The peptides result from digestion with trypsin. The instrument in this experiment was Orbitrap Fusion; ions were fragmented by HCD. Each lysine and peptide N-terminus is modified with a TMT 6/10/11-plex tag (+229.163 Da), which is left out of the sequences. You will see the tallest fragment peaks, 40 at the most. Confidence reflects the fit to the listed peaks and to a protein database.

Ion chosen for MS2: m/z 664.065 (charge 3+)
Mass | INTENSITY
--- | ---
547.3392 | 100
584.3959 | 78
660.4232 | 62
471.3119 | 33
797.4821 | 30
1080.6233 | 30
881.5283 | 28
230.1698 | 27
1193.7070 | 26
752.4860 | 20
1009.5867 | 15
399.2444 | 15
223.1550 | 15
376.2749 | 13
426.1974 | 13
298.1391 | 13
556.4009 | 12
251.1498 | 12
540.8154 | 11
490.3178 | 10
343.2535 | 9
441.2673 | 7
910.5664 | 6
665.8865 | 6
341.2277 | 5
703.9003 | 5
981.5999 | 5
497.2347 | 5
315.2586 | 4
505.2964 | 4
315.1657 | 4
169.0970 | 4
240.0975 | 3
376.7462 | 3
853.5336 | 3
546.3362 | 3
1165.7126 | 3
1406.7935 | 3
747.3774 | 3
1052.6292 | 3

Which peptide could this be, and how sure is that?
LQIPAEQALHIGNK [99%]

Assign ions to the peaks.
169.10,internal-PA
223.16,internal-LH-28
230.17,cleaved tag
251.15,internal-LH
298.14,internal-PAE
315.26,a1
343.25,b1
376.27,y1
399.24,y5(2+)
426.20,internal-PAEQ
471.31,b2
490.32,y2
497.23,internal-PAEQA
547.34,y3
556.40,a3
584.40,b3
660.42,y4
665.89,b10(2+)
703.90,y11(2+)
752.49,b5
797.48,y5
853.53,a6
881.53,b6
910.57,y6
981.60,y7
1009.59,b7
1052.63,a8
1080.62,b8
1165.71,a9
1193.71,b9
1406.79,y11

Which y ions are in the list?
y1, y2, y3, y4, y5, y6, y7 and y11.

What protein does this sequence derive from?
IP08228p (CG15912, Q4V6J9), residues 190 to 203; number of other genes with the same peptide: 1.

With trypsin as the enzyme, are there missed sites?
No missed sites.

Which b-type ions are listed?
b1, b2, b3, b5, b6, b7, b8, b9 and b10.